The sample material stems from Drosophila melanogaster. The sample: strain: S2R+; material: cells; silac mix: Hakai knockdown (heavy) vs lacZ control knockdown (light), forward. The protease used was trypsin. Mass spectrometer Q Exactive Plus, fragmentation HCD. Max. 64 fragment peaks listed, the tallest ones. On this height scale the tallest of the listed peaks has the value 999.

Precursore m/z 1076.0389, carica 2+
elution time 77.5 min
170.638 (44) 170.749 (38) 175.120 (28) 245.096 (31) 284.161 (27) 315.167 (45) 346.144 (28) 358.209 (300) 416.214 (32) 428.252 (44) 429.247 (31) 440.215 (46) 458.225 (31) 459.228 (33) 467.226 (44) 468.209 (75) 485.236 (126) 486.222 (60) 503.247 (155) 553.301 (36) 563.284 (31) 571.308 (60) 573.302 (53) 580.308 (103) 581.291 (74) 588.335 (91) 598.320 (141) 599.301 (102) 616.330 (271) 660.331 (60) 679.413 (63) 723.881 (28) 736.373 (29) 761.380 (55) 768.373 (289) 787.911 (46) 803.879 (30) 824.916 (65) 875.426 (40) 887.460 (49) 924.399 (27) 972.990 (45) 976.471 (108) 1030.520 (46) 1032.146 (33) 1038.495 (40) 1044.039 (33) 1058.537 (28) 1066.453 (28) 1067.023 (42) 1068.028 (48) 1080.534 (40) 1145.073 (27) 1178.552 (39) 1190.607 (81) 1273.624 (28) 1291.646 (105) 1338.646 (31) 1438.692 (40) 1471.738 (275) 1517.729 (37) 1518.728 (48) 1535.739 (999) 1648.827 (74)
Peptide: LSTSNLPM[Oxidation]TLTTNTSSGAPNK (prob. 99%)
Modifications: oxidation on M8 | Precursor error: +5.0 ppm | Bonds covered: 12 of 20 | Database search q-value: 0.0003 | Protein match: Lamin-B receptor (LBR, Q8MLV1) | Location: 149-169 | Protein's organism: Drosophila melanogaster | Observed mass: 2150.063 Da
Fragment ions:
358.209 → y3
429.247 → y4
573.302 → y6
660.331 → y7
761.380 → y8
875.426 → y9
976.471 → y10
1190.607 → y12
1291.646 → y13
1438.692 → y14
1535.739 → y15
768.373 → y15^2
1648.827 → y16
824.916 → y16^2
503.247 → b5
616.330 → b6
1273.624 → y13-18
1471.738 → y15-64
1517.729 → y15-18
1518.728 → y15-17
736.373 → y15-64^2
284.161 → b3-18
485.236 → b5-18
486.222 → b5-17
598.320 → b6-18
599.301 → b6-17
588.335 → a6
1044.039 → prec-64^2
1067.023 → prec-18^2
245.096 → internal-PM[Oxidation]
315.167 → internal-SNL
346.144 → internal-PM[Oxidation]T
416.214 → internal-TSNL
459.228 → internal-LPM[Oxidation]T